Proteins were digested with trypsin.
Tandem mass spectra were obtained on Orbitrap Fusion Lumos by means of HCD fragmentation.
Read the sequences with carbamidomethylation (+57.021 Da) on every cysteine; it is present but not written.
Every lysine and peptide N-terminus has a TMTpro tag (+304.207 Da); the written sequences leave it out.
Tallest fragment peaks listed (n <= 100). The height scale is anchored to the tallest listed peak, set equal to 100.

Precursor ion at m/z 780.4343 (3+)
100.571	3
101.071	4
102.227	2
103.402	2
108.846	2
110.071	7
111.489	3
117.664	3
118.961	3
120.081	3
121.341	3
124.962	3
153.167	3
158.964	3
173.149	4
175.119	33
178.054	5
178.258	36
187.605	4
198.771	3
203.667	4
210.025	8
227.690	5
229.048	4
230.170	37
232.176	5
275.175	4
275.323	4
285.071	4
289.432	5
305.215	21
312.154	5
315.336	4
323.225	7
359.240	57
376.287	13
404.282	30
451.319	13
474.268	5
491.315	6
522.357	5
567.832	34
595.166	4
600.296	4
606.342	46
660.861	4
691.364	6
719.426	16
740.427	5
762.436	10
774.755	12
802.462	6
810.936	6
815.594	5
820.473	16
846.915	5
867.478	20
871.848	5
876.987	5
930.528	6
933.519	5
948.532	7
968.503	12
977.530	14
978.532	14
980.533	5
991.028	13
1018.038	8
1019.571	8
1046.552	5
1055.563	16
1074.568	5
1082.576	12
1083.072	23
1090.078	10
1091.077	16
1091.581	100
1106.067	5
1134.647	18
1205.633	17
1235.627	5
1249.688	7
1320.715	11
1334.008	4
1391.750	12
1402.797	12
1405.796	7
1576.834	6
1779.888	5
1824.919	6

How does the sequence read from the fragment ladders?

Charge 3+ and m/z 780.4343 put the neutral mass of the precursor at 2338.281 Da.

y ladder (C-terminus first), start = water + proton (19.018):
y1 175.119: +156.101 = R
y3 359.240: +184.121 = possibly A + L/I (order not shown)
y4 474.268: +115.028 = D
y ion 1134.647: +660.379 = residues not identified by this step
y ion 1249.688: +115.041 = perhaps D
y ion 1320.715: +71.027 = A
y ion 1391.750: +71.035 = A
From: last y ion; to: whole peptide (MH+); difference: 947.54 = residues not identified by this step

b ions, from the N-terminus, starting at a proton (1.007):
b1 404.282: +403.275 = V with the terminal +304.21
b2 491.315: +87.033 = S
b3 606.342: +115.027 = D
b4 719.426: +113.084 = L/I
b5 820.473: +101.047 = T
b6 948.532: +128.059 = Q
b7 1019.571: +71.039 = A
b ion 1205.633: +186.062 = possibly W, or A + D, or E + G (order not shown)

Together the steps give VSDLTQAA<115.041><660.379>D<184.121>R, with each open stretch written as its mass. Mass does not tell L from I, so L stands for either.

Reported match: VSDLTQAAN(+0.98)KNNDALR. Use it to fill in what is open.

The gap of 115.041 is N(+0.98), calculated 115.027.
The gap of 660.379 is K(+304.21)NN, calculated 660.388.
The gap of 184.121 is AL, calculated 184.121.
Total: 2338.274 Da calculated, 2338.281 Da from the precursor.

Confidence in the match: 99%
Annotated peaks:
175.119  y1 +R
359.240  y3 +AL
474.268  y4 +D
1134.647  y7 +KNN
567.832  y7^2
1249.688  y8 +N(+0.98)
1320.715  y9 +A
660.861  y9^2
1391.750  y10 +A
810.936  y12^2 +TQ
867.478  y13^2 +L
968.503  y15^2 +SD
404.282  b1 +V
491.315  b2 +S
606.342  b3 +D
719.426  b4 +L
820.473  b5 +T
948.532  b6 +Q
1019.571  b7 +A
1205.633  b9 +AN(+0.98)
933.519  b12^2 +KNN
991.028  b13^2 +D
802.462  b5-H2O
930.528  b6-H2O
1018.038  b14-NH3^2
1074.568  b15-NH3^2
376.287  a1
774.755  precursor-NH3^3
101.071  immonium Q
305.215  intact tag